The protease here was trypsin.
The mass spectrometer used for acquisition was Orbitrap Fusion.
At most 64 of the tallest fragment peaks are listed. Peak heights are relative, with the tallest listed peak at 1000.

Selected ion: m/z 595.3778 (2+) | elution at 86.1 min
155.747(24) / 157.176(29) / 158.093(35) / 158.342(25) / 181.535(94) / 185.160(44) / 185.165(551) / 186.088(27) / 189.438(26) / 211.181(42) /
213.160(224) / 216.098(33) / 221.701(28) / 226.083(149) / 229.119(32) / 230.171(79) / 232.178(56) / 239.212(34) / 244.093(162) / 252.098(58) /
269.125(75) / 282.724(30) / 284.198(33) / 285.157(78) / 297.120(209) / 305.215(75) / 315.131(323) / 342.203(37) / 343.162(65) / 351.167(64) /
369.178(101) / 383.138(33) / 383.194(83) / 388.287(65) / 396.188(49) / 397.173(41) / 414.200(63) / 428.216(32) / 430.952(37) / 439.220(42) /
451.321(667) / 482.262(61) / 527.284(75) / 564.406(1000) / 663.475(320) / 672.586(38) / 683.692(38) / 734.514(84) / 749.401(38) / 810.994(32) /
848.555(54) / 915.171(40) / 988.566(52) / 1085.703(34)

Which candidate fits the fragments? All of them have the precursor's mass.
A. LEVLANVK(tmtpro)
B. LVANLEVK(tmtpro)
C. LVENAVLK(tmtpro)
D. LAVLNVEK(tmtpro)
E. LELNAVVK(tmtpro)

The peptide is LVENAVLK(tmtpro) (C).

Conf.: confident, 99%
Assignments:
ion	m/z
y2	564.406
y1	451.321
a2	185.165
internal ENA	315.131
y3	663.475
b2	213.160
internal ENA-H2O	297.120
internal EN	244.093
internal EN-H2O	226.083
y4	734.514
internal NAV	285.157
tag ion	305.215
b5	527.284
internal VEN	343.162
internal VENA	414.200
y5	848.555
b4-NH3	439.220
b3	342.203
internal NA-CO	158.093
internal EN-CO	216.098
internal AVL	284.198
internal VE	229.119
internal NA	186.088